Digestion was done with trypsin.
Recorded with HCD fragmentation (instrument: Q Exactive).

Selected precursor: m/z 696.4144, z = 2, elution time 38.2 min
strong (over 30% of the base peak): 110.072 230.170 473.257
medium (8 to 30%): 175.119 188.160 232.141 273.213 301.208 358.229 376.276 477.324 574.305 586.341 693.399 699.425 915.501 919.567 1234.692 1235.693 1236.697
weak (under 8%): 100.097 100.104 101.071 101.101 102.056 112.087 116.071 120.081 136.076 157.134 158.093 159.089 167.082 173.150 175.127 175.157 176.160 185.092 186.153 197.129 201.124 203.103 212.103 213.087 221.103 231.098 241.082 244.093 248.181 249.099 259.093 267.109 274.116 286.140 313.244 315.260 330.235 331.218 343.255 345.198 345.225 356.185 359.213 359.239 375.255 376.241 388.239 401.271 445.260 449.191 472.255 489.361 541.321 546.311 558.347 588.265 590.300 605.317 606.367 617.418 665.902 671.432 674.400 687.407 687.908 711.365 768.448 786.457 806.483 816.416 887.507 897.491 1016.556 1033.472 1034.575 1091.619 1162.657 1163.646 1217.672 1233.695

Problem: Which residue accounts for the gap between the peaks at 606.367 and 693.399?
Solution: The step is 87.032; serine (S) has residue mass 87.032 and matches it.

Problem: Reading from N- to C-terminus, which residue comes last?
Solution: Lysine, K.

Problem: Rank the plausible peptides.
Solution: [TMT6plex]-AGDLISETK[TMT6plex]
Assignment confidence: 0.99
Alternative assignments: nothing close

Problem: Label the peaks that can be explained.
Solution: 376.276 y1, 477.324 y2, 606.367 y3, 693.399 y4, 806.483 y5, 919.567 y6, 1091.619 y8, 546.311 y8 2+, 301.208 b1, 358.229 b2, 473.257 b3, 586.341 b4, 699.425 b5, 786.457 b6, 915.501 b7, 1016.556 b8, 768.448 b6-H2O, 897.491 b7-H2O, 273.213 a1, 330.235 a2, 445.260 a3, 558.347 a4, 671.432 a5, 887.507 a7, 687.407 precursor-H2O 2+, 201.124 int(IS), 203.103 int(ET-CO), 213.087 int(ET-H2O), 231.098 int(ET), 286.140 int(GDL), 102.056 E immonium, 230.170 whole tag, 687.908 precursor-H2O 2+ M+1

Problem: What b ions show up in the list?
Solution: b1, b2, b3, b4, b5, b6, b7 and b8.

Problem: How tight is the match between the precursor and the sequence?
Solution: The calculated value is m/z 696.4109, and the resulting error is +5.0 ppm.

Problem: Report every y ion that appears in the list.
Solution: y1, y2, y3, y4, y5, y6 and y8.